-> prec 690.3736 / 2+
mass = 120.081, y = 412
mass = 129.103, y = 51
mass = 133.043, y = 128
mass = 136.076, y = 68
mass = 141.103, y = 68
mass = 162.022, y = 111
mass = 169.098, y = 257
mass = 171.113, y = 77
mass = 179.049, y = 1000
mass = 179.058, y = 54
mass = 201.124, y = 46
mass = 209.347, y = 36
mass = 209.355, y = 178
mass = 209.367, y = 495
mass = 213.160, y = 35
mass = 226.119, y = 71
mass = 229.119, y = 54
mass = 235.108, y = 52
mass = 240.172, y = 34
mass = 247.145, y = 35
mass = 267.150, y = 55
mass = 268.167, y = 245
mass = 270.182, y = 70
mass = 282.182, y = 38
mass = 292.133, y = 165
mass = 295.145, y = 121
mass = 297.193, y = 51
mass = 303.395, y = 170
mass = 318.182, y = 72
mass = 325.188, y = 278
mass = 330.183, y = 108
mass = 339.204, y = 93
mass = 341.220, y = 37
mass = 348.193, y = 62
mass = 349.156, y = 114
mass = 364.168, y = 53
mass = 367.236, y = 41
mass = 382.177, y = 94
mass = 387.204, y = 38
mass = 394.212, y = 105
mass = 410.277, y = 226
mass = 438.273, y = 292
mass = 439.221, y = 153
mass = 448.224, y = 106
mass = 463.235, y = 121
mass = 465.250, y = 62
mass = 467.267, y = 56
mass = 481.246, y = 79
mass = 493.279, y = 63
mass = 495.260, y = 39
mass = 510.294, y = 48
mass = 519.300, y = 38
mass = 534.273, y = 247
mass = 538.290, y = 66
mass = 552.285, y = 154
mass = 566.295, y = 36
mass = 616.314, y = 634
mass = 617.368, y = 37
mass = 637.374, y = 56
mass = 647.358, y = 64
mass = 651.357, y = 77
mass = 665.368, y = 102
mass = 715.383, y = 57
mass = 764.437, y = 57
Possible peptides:
1. LSFFVAVPAVGLC[Carbamidomethyl] (high, 99%)
Mods: carbamidomethylation on C13 | Molecular formula: C66H102N14O16S | Theoretical neutral mass: 1378.7319 Da | Precursor mass error: +0.5 ppm | Intensity explained: 58% | Bonds covered: 9 of 12 | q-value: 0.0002 | From protein: Levy, isoform A (levy, Q9W1N3) | Specificity: one end was not made by the enzyme | Order taken from the database: L1-S2, V5-A6, P8-A9
Marked peaks: 179.049 -> y(1), 616.314 -> y(6), 120.081 -> immonium F, 438.273 -> int PAVGL, 325.188 -> int PAVG, 268.167 -> int AVP, 292.133 -> y(2), 133.043 -> immonium C(cam), 349.156 -> y(3), 330.183 -> b(3)-H2O, 448.224 -> y(4), 394.212 -> int FFV, 665.368 -> b(6), 382.177 -> int SFF, 339.204 -> int AVPA, 481.246 -> int SFFV, 318.182 -> int FVA, 270.182 -> int VAV, 647.358 -> b(6)-H2O, 348.193 -> b(3), 465.250 -> int FFVA, 764.437 -> b(7), 715.383 -> y(7), 467.267 -> a(4), 637.374 -> a(6), 364.168 -> int SFF-H2O, 201.124 -> b(2), 367.236 -> int VAVP, 495.260 -> b(4), 341.220 -> int AVGL

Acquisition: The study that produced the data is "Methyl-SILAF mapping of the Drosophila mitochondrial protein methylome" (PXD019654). The specimen is from Drosophila melanogaster. Enzymatic digestion was performed using trypsin. Frag. method: HCD.